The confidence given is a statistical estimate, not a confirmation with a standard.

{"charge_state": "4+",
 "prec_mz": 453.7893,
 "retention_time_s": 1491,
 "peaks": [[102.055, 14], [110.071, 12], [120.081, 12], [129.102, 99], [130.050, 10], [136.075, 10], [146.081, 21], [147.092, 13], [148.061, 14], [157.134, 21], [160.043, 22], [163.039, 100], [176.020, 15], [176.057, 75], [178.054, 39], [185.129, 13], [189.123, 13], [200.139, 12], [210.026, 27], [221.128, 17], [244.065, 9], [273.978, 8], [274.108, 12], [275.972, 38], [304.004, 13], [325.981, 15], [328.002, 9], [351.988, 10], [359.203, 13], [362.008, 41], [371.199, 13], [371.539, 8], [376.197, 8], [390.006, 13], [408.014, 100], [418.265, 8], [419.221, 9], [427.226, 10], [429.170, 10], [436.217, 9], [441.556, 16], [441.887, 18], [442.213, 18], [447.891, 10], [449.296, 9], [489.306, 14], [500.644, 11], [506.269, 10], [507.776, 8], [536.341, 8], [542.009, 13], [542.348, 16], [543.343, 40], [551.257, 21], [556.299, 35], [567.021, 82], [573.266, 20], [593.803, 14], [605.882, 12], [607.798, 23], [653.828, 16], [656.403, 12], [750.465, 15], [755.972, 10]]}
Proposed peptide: IAKLEKAKAKELATKLG, 90%
PTMs: none
Molecular formula: C82H150N22O23
Theoretical neutral mass: 1811.1244 Da
Precursor error: +2.0 ppm
Intensity explained: 20%
Fragment annotation: 102.055 is Imm-E; 157.134 is a2+; 185.129 is b2+; 189.123 is y2+; 418.265 is y4+; 489.306 is y5+; 500.644 is y14+++; 542.009 is b15+++; 542.348 is b15+++ M+1; 543.343 is y15+++; 567.021 is y16+++; 605.882 is b11++; 750.465 is y14++

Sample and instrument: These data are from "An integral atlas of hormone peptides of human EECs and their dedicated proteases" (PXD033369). Source species: Homo sapiens. Recorded for this sample: genotype: CPE knockout. Enzyme: none (no digestion step). Source instrument: Orbitrap Exploris 480.